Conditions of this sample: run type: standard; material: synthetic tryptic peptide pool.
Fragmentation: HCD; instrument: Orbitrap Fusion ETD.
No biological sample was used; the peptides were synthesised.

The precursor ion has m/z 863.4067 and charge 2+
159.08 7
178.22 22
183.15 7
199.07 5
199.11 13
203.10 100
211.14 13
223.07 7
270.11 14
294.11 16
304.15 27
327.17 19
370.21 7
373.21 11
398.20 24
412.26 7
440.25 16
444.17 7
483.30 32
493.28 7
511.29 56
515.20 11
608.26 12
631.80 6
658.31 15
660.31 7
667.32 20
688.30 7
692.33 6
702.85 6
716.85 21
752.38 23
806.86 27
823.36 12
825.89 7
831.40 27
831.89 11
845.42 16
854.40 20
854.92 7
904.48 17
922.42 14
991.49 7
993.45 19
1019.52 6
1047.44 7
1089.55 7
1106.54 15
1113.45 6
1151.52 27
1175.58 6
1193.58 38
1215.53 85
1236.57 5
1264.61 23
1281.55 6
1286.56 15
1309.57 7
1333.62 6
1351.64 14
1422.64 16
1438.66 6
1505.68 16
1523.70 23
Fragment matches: 203.10 (y2), 304.15 (y3), 904.48 (y9), 1019.52 (y10), 1106.54 (y11), 1193.58 (y12), 1264.61 (y13), 1351.64 (y14), 1438.66 (y15), 159.08 (b2), 1113.45 (b12), 1309.57 (b14), 1422.64 (b15), 1523.70 (b16), 1175.58 (y12-H2O), 1333.62 (y14-H2O), 667.32 (y14-H2O 2+), 270.11 (b3-H2O), 444.17 (b5-H2O), 515.20 (b6-H2O), 1505.68 (b16-H2O), 854.40 (precursor-H2O 2+)
Leading candidate: ASESSASSDGPHPVITPS, 0.90
PTMs: none
Explained intensity: 38%
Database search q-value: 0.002